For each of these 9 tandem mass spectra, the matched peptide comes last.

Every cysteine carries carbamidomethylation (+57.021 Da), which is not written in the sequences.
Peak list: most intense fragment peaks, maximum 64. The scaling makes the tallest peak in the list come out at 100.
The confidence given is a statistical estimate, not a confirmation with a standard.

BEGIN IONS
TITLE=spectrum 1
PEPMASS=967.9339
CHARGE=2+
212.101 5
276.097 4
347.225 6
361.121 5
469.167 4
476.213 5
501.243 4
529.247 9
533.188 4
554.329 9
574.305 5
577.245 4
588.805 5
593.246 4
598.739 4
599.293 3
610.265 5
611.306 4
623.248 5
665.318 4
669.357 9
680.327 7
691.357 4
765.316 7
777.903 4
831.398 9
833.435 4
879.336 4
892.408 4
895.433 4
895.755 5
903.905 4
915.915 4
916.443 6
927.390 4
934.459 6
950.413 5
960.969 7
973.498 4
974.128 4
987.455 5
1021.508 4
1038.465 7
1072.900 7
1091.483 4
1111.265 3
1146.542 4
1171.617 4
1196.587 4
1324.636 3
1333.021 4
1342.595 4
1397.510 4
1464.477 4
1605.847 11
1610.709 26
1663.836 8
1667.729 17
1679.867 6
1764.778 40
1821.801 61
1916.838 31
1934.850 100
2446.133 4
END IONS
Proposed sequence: (ac)-AGPGPGDQDEHYDFLFK
Assignment confidence: strong, 90%
Alternatives: none
Modifications: acetylation on the N-terminus
What each peak is: 554.33 is y4, 669.36 is y5, 1610.71 is y13, 1667.73 is y14, 1764.78 is y15, 1821.80 is y16, 1934.85 is prec, 212.10 is int. GPG

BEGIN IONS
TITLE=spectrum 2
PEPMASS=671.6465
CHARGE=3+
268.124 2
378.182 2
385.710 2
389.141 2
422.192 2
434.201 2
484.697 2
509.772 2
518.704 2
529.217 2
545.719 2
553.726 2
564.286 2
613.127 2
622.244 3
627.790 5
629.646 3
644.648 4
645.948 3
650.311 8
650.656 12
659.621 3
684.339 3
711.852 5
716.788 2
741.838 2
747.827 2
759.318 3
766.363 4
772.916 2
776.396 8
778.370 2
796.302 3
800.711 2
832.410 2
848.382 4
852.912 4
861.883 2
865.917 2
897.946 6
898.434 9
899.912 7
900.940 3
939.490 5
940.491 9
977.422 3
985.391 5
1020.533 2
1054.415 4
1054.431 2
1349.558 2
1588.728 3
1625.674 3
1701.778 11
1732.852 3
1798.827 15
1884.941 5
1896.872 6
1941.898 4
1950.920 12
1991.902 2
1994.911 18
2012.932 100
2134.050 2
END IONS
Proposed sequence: AM(ox)KDEEKM(ox)ELQEMQLK
Assignment confidence: strong, 90%
Alternatives: none
Modifications: oxidation on M2 and oxidation on M8
What each peak is: 776.40 is y6, 711.85 is y11++, 1941.90 is y15, 848.38 is b7, 747.83 is b12++, 1625.67 is b13, 553.73 is b9-H2O++, 2012.93 is prec

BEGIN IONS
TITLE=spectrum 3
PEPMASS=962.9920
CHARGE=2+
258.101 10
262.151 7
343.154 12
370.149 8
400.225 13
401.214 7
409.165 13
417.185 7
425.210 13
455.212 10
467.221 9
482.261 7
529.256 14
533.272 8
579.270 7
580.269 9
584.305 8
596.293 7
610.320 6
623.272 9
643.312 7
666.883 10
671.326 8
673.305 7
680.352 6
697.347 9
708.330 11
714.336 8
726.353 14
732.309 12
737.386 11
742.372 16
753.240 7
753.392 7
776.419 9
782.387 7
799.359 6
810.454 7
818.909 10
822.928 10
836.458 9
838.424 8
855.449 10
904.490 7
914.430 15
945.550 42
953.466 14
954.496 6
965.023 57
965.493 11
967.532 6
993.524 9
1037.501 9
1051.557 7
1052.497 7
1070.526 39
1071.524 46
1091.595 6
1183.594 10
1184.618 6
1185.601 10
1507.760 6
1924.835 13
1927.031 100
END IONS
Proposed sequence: ASIQENVLPDSPLYHNK
Assignment confidence: strong, 90%
Alternatives: none
Modifications: none
What each peak is: 1070.53 is y9, 1183.59 is y10, 400.23 is b4, 529.26 is b5, 643.31 is b6, 742.37 is b7, 855.45 is b8, 1052.50 is y9-H2O, 1507.76 is y13-H2O, 818.91 is y14-NH3++, 838.42 is b8-NH3, 954.50 is prec-NH3++, 1071.52 is y9 iso1

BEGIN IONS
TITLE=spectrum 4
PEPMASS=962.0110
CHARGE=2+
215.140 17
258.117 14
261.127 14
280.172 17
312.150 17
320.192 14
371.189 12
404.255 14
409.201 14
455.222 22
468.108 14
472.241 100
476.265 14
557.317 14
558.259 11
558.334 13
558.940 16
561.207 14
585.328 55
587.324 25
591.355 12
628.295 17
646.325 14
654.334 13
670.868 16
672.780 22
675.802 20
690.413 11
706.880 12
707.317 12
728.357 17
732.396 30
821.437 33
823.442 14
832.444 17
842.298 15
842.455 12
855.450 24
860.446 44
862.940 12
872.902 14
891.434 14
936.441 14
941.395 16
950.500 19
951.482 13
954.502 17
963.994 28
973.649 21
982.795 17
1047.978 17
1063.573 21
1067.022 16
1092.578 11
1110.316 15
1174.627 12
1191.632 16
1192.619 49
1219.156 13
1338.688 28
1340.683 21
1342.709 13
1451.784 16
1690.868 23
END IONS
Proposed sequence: TLQEIFQIEMTIESIK
Assignment confidence: very strong, 99%
Alternatives: none
Modifications: none
What each peak is: 476.27 is y4, 690.41 is y6, 821.44 is y7, 950.50 is y8, 1063.57 is y9, 1191.63 is y10, 1338.69 is y11, 1451.78 is y12, 215.14 is b2, 472.24 is b4, 585.33 is b5, 732.40 is b6, 860.45 is b7, 587.32 is y10-H2O++, 1690.87 is y14-H2O, 455.22 is b4-NH3, 842.46 is b7-H2O

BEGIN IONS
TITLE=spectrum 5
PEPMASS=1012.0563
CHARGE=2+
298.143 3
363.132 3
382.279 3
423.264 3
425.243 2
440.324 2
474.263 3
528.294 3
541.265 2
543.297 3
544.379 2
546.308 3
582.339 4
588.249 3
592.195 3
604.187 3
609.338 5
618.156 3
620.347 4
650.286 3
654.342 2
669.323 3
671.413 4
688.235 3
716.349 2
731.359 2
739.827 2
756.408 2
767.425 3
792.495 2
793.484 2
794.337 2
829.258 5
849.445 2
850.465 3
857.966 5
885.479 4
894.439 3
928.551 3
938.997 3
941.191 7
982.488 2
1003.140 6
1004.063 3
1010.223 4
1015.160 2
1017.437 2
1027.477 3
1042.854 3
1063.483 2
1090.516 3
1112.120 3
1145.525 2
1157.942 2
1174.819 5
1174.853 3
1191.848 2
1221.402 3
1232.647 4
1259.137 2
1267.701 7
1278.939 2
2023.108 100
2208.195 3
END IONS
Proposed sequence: VRPLDPIEYLAFWLYK
Assignment confidence: strong, 90%
Alternatives: none
Modifications: none
What each peak is: 423.26 is y3, 609.34 is y4, 756.41 is y5, 1232.65 is y9, 1267.70 is b11, 939.00 is b15++, 2023.11 is prec

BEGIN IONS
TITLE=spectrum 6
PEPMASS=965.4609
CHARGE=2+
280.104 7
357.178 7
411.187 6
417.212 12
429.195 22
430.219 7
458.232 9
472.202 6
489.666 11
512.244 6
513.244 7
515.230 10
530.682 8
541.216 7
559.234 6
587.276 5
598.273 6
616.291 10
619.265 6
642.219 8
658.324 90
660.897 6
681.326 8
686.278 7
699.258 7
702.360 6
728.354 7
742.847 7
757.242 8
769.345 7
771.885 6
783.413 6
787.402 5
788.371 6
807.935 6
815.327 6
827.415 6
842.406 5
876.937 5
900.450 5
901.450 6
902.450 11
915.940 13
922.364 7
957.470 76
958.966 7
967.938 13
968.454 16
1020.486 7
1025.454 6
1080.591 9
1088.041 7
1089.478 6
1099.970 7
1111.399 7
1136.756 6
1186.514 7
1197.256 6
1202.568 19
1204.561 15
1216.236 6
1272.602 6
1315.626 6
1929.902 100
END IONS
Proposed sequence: TPTEWLNMGLEPGSQNR
Assignment confidence: strong, 90%
Alternatives: none
Modifications: none
What each peak is: 658.32 is y6, 900.45 is y8, 957.47 is y9, 1202.57 is y11, 1315.63 is y12, 429.20 is b4, 728.35 is b6, 842.41 is b7, 1272.60 is b11, 769.35 is y7-H2O, 742.85 is y13-NH3++, 411.19 is b4-H2O, 1929.90 is prec

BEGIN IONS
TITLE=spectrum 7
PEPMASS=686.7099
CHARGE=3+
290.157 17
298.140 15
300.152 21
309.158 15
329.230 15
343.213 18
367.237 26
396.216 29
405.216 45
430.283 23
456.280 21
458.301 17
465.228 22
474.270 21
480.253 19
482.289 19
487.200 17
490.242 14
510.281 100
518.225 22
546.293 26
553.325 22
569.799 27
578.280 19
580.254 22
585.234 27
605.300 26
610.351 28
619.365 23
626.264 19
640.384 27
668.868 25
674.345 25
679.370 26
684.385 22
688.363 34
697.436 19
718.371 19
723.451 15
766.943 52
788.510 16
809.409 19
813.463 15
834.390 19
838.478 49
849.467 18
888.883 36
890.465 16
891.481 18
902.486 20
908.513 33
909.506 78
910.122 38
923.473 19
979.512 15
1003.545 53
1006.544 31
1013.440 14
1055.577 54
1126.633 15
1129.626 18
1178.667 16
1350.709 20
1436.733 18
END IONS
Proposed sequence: YESKPLLTAFADIVYSLK
Assignment confidence: strong, 90%
Alternatives: none
Modifications: none
What each peak is: 908.51 is y8, 1055.58 is y9, 1126.63 is y10, 605.30 is b5, 718.37 is b6, 1003.55 is b9, 891.48 is y8-NH3, 766.94 is y14-H2O++, 813.46 is b7-H2O

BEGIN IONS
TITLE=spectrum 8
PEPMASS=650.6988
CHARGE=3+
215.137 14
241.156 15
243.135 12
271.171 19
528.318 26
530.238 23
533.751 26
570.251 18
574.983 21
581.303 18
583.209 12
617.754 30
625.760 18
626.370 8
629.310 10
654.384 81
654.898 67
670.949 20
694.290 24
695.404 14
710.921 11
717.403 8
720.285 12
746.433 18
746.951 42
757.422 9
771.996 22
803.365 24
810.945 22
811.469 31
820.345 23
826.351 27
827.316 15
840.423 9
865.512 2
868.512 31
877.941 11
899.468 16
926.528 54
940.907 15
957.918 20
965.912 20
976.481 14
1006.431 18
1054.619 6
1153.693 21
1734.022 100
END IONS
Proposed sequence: SELEALGPVKPILEELGR
Assignment confidence: strong, 90%
Alternatives: none
Modifications: none
What each peak is: 926.53 is y8, 1054.62 is y9, 1153.69 is y10, 654.38 is y12++, 710.92 is y13++, 746.43 is y14++, 1734.02 is y16, 530.24 is b5, 811.47 is y7-H2O

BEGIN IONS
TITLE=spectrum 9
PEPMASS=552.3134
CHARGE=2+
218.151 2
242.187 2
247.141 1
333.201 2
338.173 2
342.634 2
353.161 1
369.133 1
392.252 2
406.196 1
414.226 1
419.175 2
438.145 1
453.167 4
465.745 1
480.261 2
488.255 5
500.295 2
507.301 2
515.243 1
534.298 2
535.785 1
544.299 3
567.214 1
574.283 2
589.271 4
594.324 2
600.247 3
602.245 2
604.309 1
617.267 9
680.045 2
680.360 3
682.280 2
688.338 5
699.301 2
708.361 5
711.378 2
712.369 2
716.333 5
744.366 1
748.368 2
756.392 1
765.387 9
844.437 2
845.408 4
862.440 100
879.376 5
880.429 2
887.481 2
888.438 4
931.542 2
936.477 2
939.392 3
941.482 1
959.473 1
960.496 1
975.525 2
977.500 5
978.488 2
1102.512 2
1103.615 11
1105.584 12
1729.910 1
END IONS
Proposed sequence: KIPGNSNFVK
Assignment confidence: very strong, 99%
Alternatives: none
Modifications: none
What each peak is: 594.32 is y5, 708.36 is y6, 765.39 is y7, 862.44 is y8, 975.53 is y9, 242.19 is b2, 711.38 is b7, 748.37 is y7-NH3, 844.44 is y8-H2O, 845.41 is y8-NH3, 247.14 is b5-NH3++, 1103.62 is prec, 617.27 is int. PGNSNF

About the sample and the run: Sample: Mus musculus. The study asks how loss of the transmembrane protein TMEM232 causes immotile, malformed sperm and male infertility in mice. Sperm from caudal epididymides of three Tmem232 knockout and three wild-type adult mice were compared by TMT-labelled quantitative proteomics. The digest was prepared with trypsin. Note that the instrument was timsTOF Pro. Processing: isotope clusters collapsed and converted to charge 1; other peaks left as measured.